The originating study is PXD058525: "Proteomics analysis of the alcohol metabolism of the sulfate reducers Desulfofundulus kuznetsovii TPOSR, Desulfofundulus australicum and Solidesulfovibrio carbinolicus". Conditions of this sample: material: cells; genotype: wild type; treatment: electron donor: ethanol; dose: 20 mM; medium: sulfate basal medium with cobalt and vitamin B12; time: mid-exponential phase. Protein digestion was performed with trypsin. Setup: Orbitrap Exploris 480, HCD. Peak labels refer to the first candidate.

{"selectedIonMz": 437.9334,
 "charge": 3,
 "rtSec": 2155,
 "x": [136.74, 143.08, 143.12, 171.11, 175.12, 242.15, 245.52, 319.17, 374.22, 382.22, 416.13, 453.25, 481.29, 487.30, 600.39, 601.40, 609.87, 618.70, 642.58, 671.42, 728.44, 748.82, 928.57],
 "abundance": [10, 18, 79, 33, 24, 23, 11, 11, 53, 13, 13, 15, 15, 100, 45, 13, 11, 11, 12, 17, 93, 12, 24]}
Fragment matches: 175.12 [y1 +R], 374.22 [y3 +QA], 487.30 [y4 +L], 600.39 [y5 +L], 671.42 [y6 +A], 728.44 [y7 +G], 928.57 [y9 +SI], 171.11 [b2 +GL], 242.15 [b3 +A], 453.25 [b6-H2O], 143.12 [a2], 143.08 [int. AA]
Leading candidate: GLAAASIGALLQAR - near certain, 99%
Mods: none; Elemental formula: C57H102N18O17; Precursor mass error: +8.6 ppm; Explained intensity: 80%; Bond coverage: 9 of 13; From protein: CTP synthase (pyrG, A0A4P6HL46); Measured neutral mass: 1310.778 Da; Residues whose order the peaks leave open: G1-L2, S6-I7, Q12-A13